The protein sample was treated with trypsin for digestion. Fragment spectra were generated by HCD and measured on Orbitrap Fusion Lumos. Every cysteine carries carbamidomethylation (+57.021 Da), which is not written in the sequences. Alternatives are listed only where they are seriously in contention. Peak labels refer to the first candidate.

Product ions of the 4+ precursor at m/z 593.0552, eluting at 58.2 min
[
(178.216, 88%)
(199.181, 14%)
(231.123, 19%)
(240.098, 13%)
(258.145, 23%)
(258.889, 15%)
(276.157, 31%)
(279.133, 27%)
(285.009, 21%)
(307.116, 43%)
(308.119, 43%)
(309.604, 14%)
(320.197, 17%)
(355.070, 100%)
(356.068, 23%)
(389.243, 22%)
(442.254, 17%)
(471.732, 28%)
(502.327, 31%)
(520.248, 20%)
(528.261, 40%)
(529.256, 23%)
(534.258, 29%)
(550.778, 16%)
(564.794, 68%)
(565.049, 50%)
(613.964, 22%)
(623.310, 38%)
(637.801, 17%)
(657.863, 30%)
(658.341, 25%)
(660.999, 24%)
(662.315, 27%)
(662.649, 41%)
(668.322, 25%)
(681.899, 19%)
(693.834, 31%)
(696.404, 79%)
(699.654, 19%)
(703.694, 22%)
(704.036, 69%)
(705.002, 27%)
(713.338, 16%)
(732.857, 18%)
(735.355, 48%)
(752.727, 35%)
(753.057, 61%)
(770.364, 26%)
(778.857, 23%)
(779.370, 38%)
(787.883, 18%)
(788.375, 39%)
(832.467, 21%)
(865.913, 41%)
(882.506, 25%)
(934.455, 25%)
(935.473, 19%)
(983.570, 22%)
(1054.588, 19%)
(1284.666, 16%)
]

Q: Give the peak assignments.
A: 276.157: y2 +EK | 389.243: y3 +I | 502.327: y4 +L | 320.197: y5²⁺ +H | 696.404: y6 +G | 882.506: y8 +SV | 983.570: y9 +T | 1054.588: y10 +A | 657.863: y12²⁺ +PY | 703.694: y18³⁺ | 752.727: y19³⁺ +F | 564.794: y19⁴⁺ | 528.261: b8²⁺ | 693.834: b11²⁺ +PYA | 787.883: b13²⁺ +TS | 865.913: b15²⁺ +VG | 934.455: b16²⁺ +H | 623.310: b16³⁺ | 660.999: b17³⁺ +L | 258.145: y2-H2O | 735.355: b12-H2O²⁺ | 778.857: b13-H2O²⁺ | 779.370: b13-NH3²⁺ | 565.049: y19⁴⁺ isotope | 753.057: y19³⁺ isotope

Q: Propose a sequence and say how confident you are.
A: {"[Acetyl]-AFGK[GG]SHRDPYATSVGHLIEK": 0.99}